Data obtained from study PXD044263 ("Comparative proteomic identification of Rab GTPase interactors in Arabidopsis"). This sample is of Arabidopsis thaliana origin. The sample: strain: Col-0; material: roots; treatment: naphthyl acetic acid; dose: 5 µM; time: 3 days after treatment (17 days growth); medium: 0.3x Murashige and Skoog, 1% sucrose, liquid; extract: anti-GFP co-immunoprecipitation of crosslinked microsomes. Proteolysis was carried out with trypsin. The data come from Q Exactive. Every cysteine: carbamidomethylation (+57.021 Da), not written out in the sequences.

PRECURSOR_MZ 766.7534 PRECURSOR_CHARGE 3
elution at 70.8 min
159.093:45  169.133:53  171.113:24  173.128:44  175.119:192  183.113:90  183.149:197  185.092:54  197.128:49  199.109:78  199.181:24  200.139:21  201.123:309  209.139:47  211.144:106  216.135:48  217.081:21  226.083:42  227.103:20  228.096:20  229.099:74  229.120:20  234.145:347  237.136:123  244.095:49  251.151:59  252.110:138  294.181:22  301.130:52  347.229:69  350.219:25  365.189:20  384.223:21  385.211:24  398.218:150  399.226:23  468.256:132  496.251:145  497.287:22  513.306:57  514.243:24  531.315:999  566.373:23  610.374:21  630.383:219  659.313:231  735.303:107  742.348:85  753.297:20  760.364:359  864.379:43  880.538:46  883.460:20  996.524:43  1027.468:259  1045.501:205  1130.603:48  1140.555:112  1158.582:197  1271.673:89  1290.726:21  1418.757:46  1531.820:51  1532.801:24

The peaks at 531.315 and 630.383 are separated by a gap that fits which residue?
Subtraction gives 99.068, which matches the residue mass of valine (V) (99.068).

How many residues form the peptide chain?
Its length is 21 residues.

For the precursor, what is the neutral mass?
2297.238 Da, from (m/z − 1.00728) × 3.

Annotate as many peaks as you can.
[(169.133, "VP-CO internal"), (171.113, "GL internal"), (173.128, "SI-CO internal"), (183.113, "SI-H2O internal"), (185.092, "PS internal"), (197.128, "VP internal"), (199.109, "TP internal"), (201.123, "SI internal"), (209.139, "HV-CO internal"), (216.135, "y2-H2O"), (228.096, "b3-H2O"), (234.145, "y2"), (237.136, "HV internal"), (251.151, "LH internal"), (301.130, "HY internal"), (347.229, "y3"), (350.219, "LHV internal"), (384.223, "y7^2"), (385.211, "PSIS internal"), (398.218, "FLH internal"), (399.226, "PTSI internal"), (468.256, "a5"), (496.251, "b5"), (497.287, "FLHV internal"), (513.306, "y5-H2O"), (514.243, "b10-H2O^2"), (531.315, "y5"), (630.383, "y6"), (659.313, "b6"), (742.348, "b7-H2O"), (760.364, "b7"), (880.538, "y8"), (1045.501, "b10"), (1158.582, "b11"), (1271.673, "b12"), (1531.820, "b14")]

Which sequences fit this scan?
TSGLHYTPTSILFLHVPSISK
Chance of being right: 99%
Other contenders: none in contention

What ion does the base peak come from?
The peak at m/z 531.315 is assigned to y5, which represents the last 5 residues (PSISK), charge 1+.

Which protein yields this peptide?
Ferric reduction oxidase 5 (FRO5, Q9FLW2), residues 338 to 358 (shared; other genes: 4).